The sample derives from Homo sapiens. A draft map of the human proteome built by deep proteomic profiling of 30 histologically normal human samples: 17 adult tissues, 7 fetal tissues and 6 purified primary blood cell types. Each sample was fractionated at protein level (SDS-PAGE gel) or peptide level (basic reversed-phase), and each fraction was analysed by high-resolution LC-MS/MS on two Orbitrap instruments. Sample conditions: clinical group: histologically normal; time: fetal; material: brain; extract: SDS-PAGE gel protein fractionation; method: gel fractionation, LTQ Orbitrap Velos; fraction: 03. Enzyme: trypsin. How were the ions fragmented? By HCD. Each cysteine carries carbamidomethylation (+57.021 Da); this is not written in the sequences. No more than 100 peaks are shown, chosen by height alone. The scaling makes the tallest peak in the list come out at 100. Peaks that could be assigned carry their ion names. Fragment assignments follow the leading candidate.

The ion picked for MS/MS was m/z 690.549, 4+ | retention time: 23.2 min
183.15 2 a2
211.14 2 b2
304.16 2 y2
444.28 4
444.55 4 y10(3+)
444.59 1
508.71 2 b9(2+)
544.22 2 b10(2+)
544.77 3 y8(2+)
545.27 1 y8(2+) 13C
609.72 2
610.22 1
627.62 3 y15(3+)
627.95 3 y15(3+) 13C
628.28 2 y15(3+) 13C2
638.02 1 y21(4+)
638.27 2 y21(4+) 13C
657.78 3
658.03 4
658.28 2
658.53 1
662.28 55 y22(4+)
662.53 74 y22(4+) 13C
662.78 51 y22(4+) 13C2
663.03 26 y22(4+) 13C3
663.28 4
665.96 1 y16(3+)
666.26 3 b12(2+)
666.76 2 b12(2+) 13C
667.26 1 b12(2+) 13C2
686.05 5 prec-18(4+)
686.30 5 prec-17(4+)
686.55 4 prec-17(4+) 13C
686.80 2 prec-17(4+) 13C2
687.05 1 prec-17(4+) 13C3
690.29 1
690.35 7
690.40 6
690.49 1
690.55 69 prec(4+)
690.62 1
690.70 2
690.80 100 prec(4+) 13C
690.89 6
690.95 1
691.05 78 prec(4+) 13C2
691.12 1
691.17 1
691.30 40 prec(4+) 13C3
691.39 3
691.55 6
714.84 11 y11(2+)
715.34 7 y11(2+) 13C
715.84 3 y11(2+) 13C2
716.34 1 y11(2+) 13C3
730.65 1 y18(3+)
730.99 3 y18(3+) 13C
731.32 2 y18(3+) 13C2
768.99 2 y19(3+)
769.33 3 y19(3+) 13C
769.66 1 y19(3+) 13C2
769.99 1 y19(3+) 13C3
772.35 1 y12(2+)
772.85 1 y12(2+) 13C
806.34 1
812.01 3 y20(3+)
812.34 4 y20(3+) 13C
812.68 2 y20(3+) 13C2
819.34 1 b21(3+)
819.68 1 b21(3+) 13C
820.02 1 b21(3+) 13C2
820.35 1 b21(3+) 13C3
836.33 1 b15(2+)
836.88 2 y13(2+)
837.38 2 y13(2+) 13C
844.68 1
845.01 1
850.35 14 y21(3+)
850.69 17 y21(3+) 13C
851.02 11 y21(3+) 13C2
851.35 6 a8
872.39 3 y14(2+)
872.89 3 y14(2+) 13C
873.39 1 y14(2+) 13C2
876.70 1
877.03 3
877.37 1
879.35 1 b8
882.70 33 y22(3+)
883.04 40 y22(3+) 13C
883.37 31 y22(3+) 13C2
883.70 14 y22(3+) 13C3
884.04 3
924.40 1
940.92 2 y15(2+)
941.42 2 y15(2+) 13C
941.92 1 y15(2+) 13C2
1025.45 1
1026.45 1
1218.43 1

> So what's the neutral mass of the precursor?
2758.167 Da = 4 × (m/z − 1.00728).

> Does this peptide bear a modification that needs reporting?
Yes, this peptide carries deamidation on N5.

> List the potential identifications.
IPDEN[Deamidated]GHDHAEDPQDEQERIEER [very strong]